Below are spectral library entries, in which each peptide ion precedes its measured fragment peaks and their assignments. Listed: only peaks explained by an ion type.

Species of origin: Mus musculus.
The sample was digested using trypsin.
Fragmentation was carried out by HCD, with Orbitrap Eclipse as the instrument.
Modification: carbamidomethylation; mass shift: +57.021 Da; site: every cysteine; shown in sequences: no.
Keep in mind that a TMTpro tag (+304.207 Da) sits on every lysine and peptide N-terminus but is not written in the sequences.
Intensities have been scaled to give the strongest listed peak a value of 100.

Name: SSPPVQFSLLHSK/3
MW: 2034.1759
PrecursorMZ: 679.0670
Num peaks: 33
110.071 29 immonium H
120.081 49 immonium F
251.150 8 internal LH
305.215 14 cleaved tag
325.187 5 internal PVQ
329.204 9 y3-H2O^2
338.209 28 y3^2
392.247 19 b1
394.751 6 y4^2
422.240 12 internal PPVQ
451.320 45 y1
461.269 25 b2-H2O
479.279 76 b2
538.353 100 y2
558.322 6 b3-H2O
657.402 10 y3-H2O
675.412 71 y3
744.459 14 a5
772.453 64 b5
778.961 13 y11^2
779.462 20 y11^2 isotope
788.496 27 y4
900.512 30 b6
901.580 7 y5
988.612 9 y6
1047.581 6 b7
1116.602 10 b8-H2O
1134.612 10 b8
1135.685 6 y7
1136.681 7 y7 isotope
1247.702 8 b9
1360.781 9 b10
1361.783 9 b10 isotope
Match probability: 99%

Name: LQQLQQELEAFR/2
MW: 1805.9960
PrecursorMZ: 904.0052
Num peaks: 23
120.081 33 immonium F
158.092 25 y1-NH3
175.119 96 y1
305.161 24 y2-NH3
305.215 81 cleaved tag
322.188 18 y2
370.209 17 internal QQL
390.304 60 a1
393.225 81 y3
418.299 100 b1
499.254 18 internal LQQE
522.268 26 y4
546.357 41 b2
635.352 67 y5
674.416 75 b3
764.393 26 y6
787.501 40 b4
915.560 24 b5
1020.510 17 y8
1133.600 19 y9
1261.654 28 y10
1262.659 41 y10 isotope
1372.696 26 y11-NH3
Match probability: 99%

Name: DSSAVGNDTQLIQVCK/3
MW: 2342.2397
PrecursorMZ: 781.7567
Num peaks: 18
287.099 7 internal GND
305.215 20 cleaved tag
420.242 32 b1
451.320 78 y1
594.308 16 b3
611.351 100 y2
637.349 9 a4
647.331 12 b4-H2O
665.343 81 b4
710.419 52 y3
764.411 93 b5
821.440 28 b6
838.477 43 y4
935.476 18 b7
951.561 15 y5
1050.502 22 b8
1151.553 10 b9
1279.607 12 b10
Match probability: 99%

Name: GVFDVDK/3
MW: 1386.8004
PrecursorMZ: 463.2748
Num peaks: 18
120.081 48 immonium F
187.108 16 internal DV-CO
215.103 4 internal DV
235.108 2 internal FD-CO
263.103 15 internal FD
305.215 13 cleaved tag
334.241 2 a1
362.236 35 b1
433.310 26 a2
451.320 50 y1
461.305 82 b2
548.337 5 y2-H2O
566.347 84 y2
580.378 7 a3
608.373 22 b3
665.416 7 y3
723.400 100 b4
780.442 3 y4
Match probability: 98%

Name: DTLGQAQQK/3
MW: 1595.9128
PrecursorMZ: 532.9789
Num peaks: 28
186.087 15 internal GQ
200.103 9 internal QA
215.139 11 internal TL
257.124 6 internal QQ
281.680 8 y2-NH3^2
305.214 11 cleaved tag
420.241 20 b1
451.320 100 y1
493.294 6 a2
503.279 8 b2-H2O
521.289 69 b2
561.368 8 y2-H2O
562.352 28 y2-NH3
579.378 51 y2
606.378 13 a3
616.363 8 b3-H2O
634.373 75 b3
673.384 6 b4-H2O
690.410 24 y3-NH3
691.394 48 b4
707.437 18 y3
761.448 5 y4-NH3
778.474 9 y4
791.458 13 a5
819.453 42 b5
862.495 4 a6
890.490 20 b6
1018.550 4 b7
Match probability: 99%

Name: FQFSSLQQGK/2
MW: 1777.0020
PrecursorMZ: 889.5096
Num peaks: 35
120.081 8 immonium F
276.135 12 internal QF
305.215 45 cleaved tag
424.288 42 a1
451.320 50 y1
452.283 100 b1
508.342 91 y2
552.347 16 a2
580.342 83 b2
619.373 15 y3-NH3
636.401 48 y3
699.416 30 a3
727.410 62 b3
747.434 21 y4-NH3
764.459 38 y4
786.448 14 a4
814.442 62 b4
873.478 11 a5
877.542 25 y5
880.502 14 precursor-H2O^2
880.995 23 precursor-NH3^2
883.464 30 b5-H2O
901.474 69 b5
964.576 34 y6
986.564 25 a6
996.550 31 b6-H2O
1014.559 53 b6
1051.606 38 y7
1114.622 11 a7
1142.617 66 b7
1181.648 9 y8-NH3
1198.675 34 y8
1270.675 41 b8
1326.733 28 y9
1327.693 17 b9
Match probability: 99%